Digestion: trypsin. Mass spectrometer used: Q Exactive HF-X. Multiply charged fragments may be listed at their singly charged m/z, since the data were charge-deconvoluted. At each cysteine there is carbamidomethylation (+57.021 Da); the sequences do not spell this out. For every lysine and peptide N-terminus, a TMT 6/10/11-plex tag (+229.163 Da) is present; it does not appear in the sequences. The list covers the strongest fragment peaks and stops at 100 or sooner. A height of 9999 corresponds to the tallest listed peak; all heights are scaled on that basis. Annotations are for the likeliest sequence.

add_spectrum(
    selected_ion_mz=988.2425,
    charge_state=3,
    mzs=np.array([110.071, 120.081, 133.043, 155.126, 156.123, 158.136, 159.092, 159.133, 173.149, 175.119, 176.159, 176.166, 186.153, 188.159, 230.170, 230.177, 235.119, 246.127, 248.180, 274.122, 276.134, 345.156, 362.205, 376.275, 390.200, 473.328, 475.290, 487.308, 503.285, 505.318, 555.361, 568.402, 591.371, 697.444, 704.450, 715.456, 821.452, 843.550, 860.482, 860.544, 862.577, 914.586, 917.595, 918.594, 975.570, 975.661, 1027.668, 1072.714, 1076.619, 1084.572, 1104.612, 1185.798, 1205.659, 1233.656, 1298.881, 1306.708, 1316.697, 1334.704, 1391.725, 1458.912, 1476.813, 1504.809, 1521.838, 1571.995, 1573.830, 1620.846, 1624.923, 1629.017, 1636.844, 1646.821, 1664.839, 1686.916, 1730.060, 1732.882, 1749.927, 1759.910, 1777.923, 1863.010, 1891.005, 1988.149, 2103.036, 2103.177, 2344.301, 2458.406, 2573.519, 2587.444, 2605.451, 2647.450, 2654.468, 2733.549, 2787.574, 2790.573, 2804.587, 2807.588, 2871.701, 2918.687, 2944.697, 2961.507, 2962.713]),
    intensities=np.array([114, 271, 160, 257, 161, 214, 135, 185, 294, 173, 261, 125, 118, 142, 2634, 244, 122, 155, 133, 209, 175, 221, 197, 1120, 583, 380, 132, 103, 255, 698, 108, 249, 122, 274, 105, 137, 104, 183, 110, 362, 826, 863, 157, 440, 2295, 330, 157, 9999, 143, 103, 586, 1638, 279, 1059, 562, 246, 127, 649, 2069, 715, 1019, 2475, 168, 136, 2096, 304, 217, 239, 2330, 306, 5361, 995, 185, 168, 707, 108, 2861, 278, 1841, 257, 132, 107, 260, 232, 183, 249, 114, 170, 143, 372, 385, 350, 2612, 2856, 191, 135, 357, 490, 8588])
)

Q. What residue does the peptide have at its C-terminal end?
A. Residue: lysine (K).

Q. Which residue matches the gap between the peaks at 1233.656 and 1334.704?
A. Measured gap 101.048 versus residue mass 101.048: a match to threonine (T).

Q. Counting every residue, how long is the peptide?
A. The peptide is 17 residues long.

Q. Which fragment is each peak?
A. 376.275: y1 +K, 505.318: y2 +E, 862.577: y3 +K, 975.661: y4 +L, 1072.714: y5 +P, 1185.798: y6 +L, 1298.881: y7 +L, 1458.912: y8 +C, 1571.995: y9 +L, 1629.017: y10 +G, 1730.060: y11 +T, 1988.149: y13 +EE, 2103.177: y14 +D, 2573.519: y16 +IK, 390.200: b1 +C, 503.285: b2 +I, 860.544: b3 +K, 975.570: b4 +D, 1104.612: b5 +E, 1233.656: b6 +E, 1334.704: b7 +T, 1391.725: b8 +G, 1504.809: b9 +L, 1664.839: b10 +C, 1777.923: b11 +L, 1891.005: b12 +L, 2458.406: b15 +PLK, 2587.444: b16 +E, 487.308: y2-H2O, 1316.697: b7-H2O, 1646.821: b10-H2O, 1759.910: b11-H2O, 362.205: a1, 475.290: a2, 1076.619: a5, 1205.659: a6, 1306.708: a7, 1476.813: a9, 1636.844: a10, 1749.927: a11, 1863.010: a12, 2962.713: prec, 246.127: int(LC-CO), 274.122: int(LC), 568.402: int(PLK), 697.444: int(PLKE), 133.043: imm. C(cam), 230.170: intact tag

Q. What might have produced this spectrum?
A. CIKDEETGLCLLPLKEK
Confidence: almost certain, 99%